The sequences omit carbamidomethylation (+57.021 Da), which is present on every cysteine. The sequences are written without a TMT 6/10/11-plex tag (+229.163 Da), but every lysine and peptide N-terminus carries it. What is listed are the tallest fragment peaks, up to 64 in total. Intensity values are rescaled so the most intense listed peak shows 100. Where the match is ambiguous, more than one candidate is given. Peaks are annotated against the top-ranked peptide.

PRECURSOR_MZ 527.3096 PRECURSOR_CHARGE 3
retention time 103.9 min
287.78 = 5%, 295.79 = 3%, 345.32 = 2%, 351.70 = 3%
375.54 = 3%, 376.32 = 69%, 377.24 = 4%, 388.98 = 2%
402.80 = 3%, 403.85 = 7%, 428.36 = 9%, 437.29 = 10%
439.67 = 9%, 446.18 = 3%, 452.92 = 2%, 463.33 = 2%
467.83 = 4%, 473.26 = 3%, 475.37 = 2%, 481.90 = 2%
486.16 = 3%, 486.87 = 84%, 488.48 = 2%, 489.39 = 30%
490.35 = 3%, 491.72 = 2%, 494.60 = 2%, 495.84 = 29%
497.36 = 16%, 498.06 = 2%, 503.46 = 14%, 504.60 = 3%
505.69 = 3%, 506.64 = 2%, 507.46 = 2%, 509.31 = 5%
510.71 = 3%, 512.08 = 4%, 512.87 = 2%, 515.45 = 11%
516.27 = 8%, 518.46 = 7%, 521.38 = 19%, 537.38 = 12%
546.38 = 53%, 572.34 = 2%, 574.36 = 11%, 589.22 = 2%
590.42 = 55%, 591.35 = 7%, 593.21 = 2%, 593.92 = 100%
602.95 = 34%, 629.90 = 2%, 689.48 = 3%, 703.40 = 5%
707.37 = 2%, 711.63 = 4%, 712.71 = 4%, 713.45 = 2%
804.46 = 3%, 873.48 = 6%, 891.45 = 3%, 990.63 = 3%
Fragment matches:
ion	m/z
y1 +K	376.32
y2 +I	489.39
y3 +T	590.42
y4 +V	689.48
y5²⁺ +S	388.98
y6²⁺ +T	439.67
b5	703.40
b6 +T	804.46
b7 +S	891.45
b8 +V	990.63
b8²⁺	495.84
b9²⁺ +T	546.38
b10²⁺ +I	602.95
b7-H2O²⁺	437.29
b8-H2O²⁺	486.87
b9-H2O²⁺	537.38
b10-H2O²⁺	593.92
y8-H2O²⁺ or b3-H2O	515.45
precursor-H2O³⁺	521.38
y1 isotope	377.24
y2 isotope	490.35
y3 isotope	591.35
Possible sequences:
  MDGAVTSVTIK [99%]
PTMs: only the fixed ones
Chemical formula: C63[13C]8H124N14[15N]2O21S
Error: +0.8 ppm
Share of listed intensity explained: 76%
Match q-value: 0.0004
Protein match: Nuclear receptor coactivator 1 (NCOA1, Q15788)
Protein positions: 836-846
Protein's organism: Homo sapiens
Measured neutral mass: 1578.907 Da
Residues the ladder does not order: M1-V5

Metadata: Material from Homo sapiens was analysed. The sample: run type: fraction series; strain: Jurkat; material: cells; health: T-cell acute lymphoblastic leukemia cell line; time: 4 hours; tmt channels: vehicle (DMSO) x3, ALV1 1 µM, ALV2 1 µM; fraction: 19. The proteins had been digested by trypsin. The measurements used Orbitrap Fusion Lumos as the mass spectrometer and CID for fragmentation. Fragment tolerance: 0.5 m/z.